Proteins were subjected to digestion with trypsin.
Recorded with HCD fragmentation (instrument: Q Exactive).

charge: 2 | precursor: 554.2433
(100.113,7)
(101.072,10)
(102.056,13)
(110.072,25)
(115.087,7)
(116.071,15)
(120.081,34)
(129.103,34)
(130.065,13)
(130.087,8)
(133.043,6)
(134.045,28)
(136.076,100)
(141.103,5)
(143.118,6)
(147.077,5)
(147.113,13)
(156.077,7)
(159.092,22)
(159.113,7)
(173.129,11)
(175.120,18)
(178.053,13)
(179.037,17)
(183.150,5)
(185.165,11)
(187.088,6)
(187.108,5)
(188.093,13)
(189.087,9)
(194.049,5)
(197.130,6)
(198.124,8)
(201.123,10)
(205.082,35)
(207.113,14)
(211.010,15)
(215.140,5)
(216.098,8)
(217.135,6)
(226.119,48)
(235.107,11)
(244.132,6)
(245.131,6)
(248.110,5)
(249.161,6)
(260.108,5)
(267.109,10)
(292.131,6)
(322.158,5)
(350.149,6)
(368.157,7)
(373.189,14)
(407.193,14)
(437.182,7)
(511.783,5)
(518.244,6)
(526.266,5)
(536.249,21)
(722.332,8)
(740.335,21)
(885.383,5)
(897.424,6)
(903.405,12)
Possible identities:
- EHTSVWYAD - confident, 98%
Theoretical neutral mass: 1106.4669 Da
Precursor error: +4.7 ppm
Share of listed intensity explained: 40%
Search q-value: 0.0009
Specificity: one end was not made by the enzyme
Peak assignments: y1+ 134.045 | y2+ 205.082 | b2+ 267.109 | b3+ 368.157 | b6+ 740.335 | b7+ 903.405 | b3-H2O+ 350.149 | b4-H2O+ 437.182 | b5-H2O+ 536.249 | b6-H2O+ 722.332 | b7-H2O+ 885.383 | a1+ 102.056 | internal SVW 373.189 | H immonium 110.072 | Y immonium 136.076 | W immonium 159.092